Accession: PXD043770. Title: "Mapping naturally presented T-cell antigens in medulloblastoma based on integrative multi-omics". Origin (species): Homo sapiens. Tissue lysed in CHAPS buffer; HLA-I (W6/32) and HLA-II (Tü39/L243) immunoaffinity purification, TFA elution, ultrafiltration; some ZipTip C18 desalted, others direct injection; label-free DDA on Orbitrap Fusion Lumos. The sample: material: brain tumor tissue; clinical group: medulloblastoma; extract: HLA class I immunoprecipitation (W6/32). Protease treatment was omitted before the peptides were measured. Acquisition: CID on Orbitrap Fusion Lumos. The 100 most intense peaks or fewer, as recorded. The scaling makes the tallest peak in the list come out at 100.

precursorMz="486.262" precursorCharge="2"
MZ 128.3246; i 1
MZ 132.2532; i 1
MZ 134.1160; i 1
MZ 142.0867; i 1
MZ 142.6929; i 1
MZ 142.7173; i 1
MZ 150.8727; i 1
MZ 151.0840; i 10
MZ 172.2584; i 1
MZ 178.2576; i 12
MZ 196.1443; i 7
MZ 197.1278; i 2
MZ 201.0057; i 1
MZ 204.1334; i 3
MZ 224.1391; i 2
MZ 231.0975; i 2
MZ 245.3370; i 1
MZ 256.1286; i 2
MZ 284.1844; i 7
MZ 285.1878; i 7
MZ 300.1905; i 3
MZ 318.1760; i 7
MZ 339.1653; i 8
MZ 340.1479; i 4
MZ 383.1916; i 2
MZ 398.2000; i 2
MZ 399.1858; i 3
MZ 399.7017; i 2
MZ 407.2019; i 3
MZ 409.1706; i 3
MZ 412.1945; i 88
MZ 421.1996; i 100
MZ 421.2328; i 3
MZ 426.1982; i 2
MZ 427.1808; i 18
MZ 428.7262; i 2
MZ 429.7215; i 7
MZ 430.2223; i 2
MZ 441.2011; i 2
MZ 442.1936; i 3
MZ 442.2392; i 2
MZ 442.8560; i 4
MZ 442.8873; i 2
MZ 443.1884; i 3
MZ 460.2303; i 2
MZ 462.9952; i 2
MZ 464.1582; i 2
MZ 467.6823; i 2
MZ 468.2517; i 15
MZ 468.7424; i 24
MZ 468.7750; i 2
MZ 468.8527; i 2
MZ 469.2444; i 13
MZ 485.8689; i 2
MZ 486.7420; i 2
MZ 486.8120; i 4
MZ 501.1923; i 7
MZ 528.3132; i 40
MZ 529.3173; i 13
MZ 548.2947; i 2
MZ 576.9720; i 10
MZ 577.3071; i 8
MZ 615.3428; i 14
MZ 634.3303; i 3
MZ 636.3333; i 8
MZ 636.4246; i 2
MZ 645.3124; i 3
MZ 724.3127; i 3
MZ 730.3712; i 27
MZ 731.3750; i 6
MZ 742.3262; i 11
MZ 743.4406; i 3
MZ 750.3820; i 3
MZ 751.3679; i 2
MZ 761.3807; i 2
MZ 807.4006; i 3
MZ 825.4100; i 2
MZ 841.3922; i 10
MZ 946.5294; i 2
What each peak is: 204.1334 y2 | 224.1391 b2-H2O | 318.1760 y3 | 339.1653 b3-H2O | 340.1479 b3-NH3 | 426.1982 b4-H2O | 427.1808 b4-NH3 | 528.3132 y5 | 529.3173 y5 M+1 | 615.3428 y6 | 636.3333 b6-H2O | 730.3712 y7 | 731.3750 y7 M+1 | 750.3820 b7-H2O | 807.4006 b8-H2O | 825.4100 b8
Interpretation: QIDSPLNGK, 0.99
Modified residues: none; Elemental formula: C41H70N12O15; Backbone bonds with an ion: 6 of 8; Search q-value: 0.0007; Taxon: Homo sapiens; Observed mass: 970.509 Da; Residues the ladder does not order: Q1-I2, P5-L6